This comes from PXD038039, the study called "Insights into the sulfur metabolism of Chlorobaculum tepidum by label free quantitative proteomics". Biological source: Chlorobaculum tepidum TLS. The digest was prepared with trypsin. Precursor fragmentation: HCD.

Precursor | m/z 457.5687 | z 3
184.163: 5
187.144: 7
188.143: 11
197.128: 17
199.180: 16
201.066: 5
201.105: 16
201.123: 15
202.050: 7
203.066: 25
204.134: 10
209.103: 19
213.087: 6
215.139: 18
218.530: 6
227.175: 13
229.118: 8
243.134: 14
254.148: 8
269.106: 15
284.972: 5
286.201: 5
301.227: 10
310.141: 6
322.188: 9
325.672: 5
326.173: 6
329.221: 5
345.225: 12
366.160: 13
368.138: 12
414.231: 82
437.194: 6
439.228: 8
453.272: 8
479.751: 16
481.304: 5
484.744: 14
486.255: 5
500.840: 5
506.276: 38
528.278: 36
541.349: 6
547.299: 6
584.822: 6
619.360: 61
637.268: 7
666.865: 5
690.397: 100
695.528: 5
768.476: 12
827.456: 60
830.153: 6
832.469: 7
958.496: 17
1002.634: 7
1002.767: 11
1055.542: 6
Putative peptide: SDIPMHALSMLR
How sure: 0.99
Mods: none | Precursor error: -0.3 ppm | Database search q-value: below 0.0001 | Protein match: Aconitate hydratase B (acn, Q8KEY9) | Position in protein: 195-206 | Neutral mass: 1369.684 Da
Peak annotations:
int. LS	201.123
b2	203.066
int. HA	209.103
int. DI	229.118
int. MH	269.106
int. HAL	322.188
int. DIP	326.173
int. PMH	366.160
y7++	414.231
int. PMHA	437.194
y8++	479.751
y4	506.276
y9++	528.278
y10++	584.822
y5	619.360
y6	690.397
y7	827.456
y8	958.496
y9	1055.542